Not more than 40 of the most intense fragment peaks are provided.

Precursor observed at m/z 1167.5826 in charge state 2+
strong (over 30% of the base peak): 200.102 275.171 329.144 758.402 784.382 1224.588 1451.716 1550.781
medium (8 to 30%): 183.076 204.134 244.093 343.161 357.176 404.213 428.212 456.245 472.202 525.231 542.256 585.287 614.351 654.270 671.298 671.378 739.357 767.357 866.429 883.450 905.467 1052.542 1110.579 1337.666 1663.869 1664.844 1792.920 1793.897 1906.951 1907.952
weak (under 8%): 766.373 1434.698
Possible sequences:
1. AQEVNEIVNLGDFFSGPLEAGK: 99%
Modifications: none
Molecular formula: C104H160N26O35
Theoretical neutral mass: 2333.1539 Da
Precursor error: -1.4 ppm
Explained intensity: 92%
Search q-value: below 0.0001
Fragment matches:
183.076 b2-NH3
200.102 b2
204.134 y2
244.093 int NE
275.171 y3
329.144 b3
343.161 int EVN
357.176 int QEV
404.213 y4
428.212 b4
456.245 int VNEI
472.202 int EVNE
525.231 b5-NH3
542.256 b5
614.351 y6
654.270 b6-NH3
671.298 b6
758.402 y8
766.373 b7-H2O
767.357 b7-NH3
784.382 b7
866.429 b8-NH3
883.450 b8
905.467 y9
1052.542 y10
1110.579 b10
1224.588 y12
1337.666 y13
1434.698 y14-NH3
1451.716 y14
1550.781 y15
1663.869 y16
1792.920 y17
1906.951 y18
1907.952 y18 M+1

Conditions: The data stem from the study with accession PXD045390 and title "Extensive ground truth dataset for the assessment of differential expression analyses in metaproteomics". The protease here was trypsin. These are HCD spectra acquired on Orbitrap Exploris 480.